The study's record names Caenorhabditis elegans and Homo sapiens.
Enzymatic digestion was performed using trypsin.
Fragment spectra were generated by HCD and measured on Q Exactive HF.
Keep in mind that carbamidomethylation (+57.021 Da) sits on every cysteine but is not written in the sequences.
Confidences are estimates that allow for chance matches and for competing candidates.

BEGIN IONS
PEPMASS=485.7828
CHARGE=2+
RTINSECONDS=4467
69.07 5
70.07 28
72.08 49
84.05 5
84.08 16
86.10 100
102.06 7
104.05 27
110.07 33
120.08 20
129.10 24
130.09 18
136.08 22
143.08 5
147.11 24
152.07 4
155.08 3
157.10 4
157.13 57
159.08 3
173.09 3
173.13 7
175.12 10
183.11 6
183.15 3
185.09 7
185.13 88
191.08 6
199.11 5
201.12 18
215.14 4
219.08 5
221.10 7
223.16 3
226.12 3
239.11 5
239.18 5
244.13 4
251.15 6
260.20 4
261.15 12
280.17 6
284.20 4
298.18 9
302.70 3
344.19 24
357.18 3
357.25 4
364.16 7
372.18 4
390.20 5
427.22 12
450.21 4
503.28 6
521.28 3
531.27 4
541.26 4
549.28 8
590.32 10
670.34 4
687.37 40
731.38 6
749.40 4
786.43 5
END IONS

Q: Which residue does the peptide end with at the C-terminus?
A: Lysine, written K.

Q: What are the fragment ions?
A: 147.11 (y1 +K) | 261.15 (y2 +N) | 390.20 (y3 +E) | 503.28 (y4 +L) | 590.32 (y5 +S) | 687.37 (y6 +P) | 344.19 (y6++) | 786.43 (y7 +V) | 185.13 (b2 +AL) | 284.20 (b3 +V) | 129.10 (y1-H2O) | 130.09 (y1-NH3) | 244.13 (y2-NH3) | 670.34 (y6-NH3) | 157.13 (a2) | 157.10 (int(PS-CO)) | 173.13 (int(SL-CO)) | 183.11 (int(SL-H2O)) | 185.09 (int(PS)) | 201.12 (int(SL)) | 280.17 (int(PSL-H2O)) | 298.18 (int(PSL)) | 357.18 (int(LEN)) | 427.22 (int(PSLE)) | 541.26 (int(PSLEN)) | 70.07 (imm. P) | 72.08 (imm. V) | 84.05 (imm. E-H2O) | 84.08 (imm. K-NH3) | 86.10 (imm. L/I) | 102.06 (imm. E)

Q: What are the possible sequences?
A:
1) ALVPSLENK [very high]

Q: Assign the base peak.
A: The peak at m/z 86.10 belongs to imm. L/I, i.e. the immonium ion of leucine or isoleucine.

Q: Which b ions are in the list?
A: b2 and b3.